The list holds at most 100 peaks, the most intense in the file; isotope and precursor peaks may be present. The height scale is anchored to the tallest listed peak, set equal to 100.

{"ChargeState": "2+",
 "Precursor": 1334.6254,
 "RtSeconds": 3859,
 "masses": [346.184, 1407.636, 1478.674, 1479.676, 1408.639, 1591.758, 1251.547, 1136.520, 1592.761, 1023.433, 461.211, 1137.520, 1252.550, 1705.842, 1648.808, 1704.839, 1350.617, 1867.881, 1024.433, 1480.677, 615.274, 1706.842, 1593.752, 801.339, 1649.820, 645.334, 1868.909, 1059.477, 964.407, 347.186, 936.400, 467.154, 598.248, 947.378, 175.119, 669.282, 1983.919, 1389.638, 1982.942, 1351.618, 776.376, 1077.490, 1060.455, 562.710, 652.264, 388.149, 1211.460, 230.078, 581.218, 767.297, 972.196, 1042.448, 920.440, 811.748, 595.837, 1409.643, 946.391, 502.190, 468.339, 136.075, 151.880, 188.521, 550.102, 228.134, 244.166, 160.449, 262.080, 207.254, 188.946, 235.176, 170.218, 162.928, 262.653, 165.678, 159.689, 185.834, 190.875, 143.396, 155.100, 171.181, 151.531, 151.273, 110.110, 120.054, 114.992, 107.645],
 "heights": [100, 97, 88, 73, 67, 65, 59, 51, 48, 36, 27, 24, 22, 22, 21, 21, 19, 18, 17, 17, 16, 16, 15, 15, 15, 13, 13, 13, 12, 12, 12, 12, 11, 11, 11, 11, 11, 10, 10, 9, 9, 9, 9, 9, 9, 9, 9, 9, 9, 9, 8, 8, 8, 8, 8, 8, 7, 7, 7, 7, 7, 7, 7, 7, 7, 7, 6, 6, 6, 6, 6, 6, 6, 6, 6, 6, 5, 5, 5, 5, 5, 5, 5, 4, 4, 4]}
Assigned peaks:
136.08	imm(Y)
175.12	y1
228.13	NL internal
230.08	b2
346.18	y4
347.19	y4 M+1
388.15	b4
461.21	y5
502.19	b5
598.25	b6-17
615.27	b6
645.33	y7
669.28	b7-17
776.38	y8
801.34	b8
936.40	y9
946.39	b9-18
947.38	b9-17
964.41	b9
1023.43	y10
1024.43	y10 M+1
1059.48	b10-18
1060.46	b10-17
1077.49	b10
1136.52	y11
1137.52	y11 M+1
1251.55	y12
1252.55	y12 M+1
1350.62	y13
1351.62	y13 M+1
1389.64	y14-18
1407.64	y14
1408.64	y14 M+1
1409.64	y14 M+2
1478.67	y15
1479.68	y15 M+1
1480.68	y15 M+2
1591.76	y16
1592.76	y16 M+1
1593.75	y16 M+2
1704.84	y17
1705.84	y17 M+1
1706.84	y17 M+2
1982.94	y19
Suggested sequence: NDGTNLADYLLAGVDISC(cam)MAIDGGGR
Probability correct: 99%
Formula: C110H178N32O41S2
Share of listed intensity explained: 78%
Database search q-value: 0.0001

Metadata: The sample is from Prevotella intermedia ATCC 25611 = DSM 20706. Enzyme used for proteolysis: trypsin. Instrument | Orbitrap Fusion Lumos.